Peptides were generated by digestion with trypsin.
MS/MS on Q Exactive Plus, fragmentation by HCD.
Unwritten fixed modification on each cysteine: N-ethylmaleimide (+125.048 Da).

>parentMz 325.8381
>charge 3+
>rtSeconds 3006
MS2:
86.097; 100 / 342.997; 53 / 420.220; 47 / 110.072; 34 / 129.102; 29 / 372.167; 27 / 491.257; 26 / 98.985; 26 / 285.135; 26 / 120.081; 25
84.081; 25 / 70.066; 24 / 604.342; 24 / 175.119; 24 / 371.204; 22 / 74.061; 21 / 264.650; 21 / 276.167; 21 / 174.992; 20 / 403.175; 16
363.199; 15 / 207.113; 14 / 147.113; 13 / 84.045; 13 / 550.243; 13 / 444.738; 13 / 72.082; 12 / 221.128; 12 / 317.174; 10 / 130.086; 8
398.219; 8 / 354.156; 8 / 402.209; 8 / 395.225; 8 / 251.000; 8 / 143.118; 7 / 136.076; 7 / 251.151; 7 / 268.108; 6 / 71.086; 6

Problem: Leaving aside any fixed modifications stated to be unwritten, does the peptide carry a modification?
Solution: The answer is no.

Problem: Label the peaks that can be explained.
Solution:
175.119 → y1
276.167 → y2
363.199 → y3
420.220 → y4
491.257 → y5
604.342 → y6
371.204 → y7^2
444.738 → y8^2
372.167 → b3
402.209 → y4-H2O
354.156 → b3-H2O
207.113 → a2
251.151 → int. HL
285.135 → int. FH
398.219 → int. FHL
74.061 → T immonium
86.097 → L/I immonium
110.072 → H immonium
120.081 → F immonium

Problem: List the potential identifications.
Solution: SFHLAGSTR, secure